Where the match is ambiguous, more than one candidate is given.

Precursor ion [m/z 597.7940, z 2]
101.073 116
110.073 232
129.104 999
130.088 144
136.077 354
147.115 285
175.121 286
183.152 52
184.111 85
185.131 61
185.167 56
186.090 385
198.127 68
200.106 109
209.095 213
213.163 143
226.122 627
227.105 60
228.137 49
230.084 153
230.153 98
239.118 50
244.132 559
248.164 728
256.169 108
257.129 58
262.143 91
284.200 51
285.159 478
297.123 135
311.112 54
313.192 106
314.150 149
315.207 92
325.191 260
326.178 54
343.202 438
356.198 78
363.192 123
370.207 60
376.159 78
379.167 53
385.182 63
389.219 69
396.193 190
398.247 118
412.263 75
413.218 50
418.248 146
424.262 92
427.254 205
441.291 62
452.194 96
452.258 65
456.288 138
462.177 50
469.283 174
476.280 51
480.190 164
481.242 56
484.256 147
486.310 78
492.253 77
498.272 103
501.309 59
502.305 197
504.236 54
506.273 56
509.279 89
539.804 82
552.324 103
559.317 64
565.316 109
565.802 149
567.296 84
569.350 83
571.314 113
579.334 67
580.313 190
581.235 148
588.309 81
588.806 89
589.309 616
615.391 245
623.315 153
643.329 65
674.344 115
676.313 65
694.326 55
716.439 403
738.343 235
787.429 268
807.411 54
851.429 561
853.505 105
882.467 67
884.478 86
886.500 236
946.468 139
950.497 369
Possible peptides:
1. YM(ox)QLHMIDK	very likely
Mass error: +13.5 ppm | Intensity explained: 19% | Bonds covered: 5 of 8 | From protein: Glycine--tRNA ligase beta subunit (glyS, A0ABS7V3V9) | Residues: 664-672 | Observed mass: 1193.573 Da
Annotation: 101.07 is Imm-Q | 110.07 is Imm-H | 129.10 is y(1)-18 | 130.09 is y(1)-17 | 136.08 is Imm-Y | 147.12 is y(1) | 244.13 is y(2)-18 | 262.14 is y(2) | 311.11 is b(2) | 506.27 is y(4) | 643.33 is y(5) | 884.48 is y(7)
Probably co-isolated: DKVLDM(ox)IDTK/2 at m/z 597.32, with 248.16 is y(2) | 343.20 is b(3) | 363.19 is y(3) | 456.29 is b(4) | 476.28 is y(4) | 571.31 is b(5) | 623.32 is y(5) | 738.34 is y(6) | 851.43 is y(7) | 946.47 is b(8) | 950.50 is y(8)

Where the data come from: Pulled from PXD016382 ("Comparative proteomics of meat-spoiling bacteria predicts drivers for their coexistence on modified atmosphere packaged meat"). Experimental condition: material: bacterial cells; medium: meat simulation medium; time: exponential growth phase. Protease: trypsin. The measurements used Q Exactive HF-X as the mass spectrometer and HCD for fragmentation.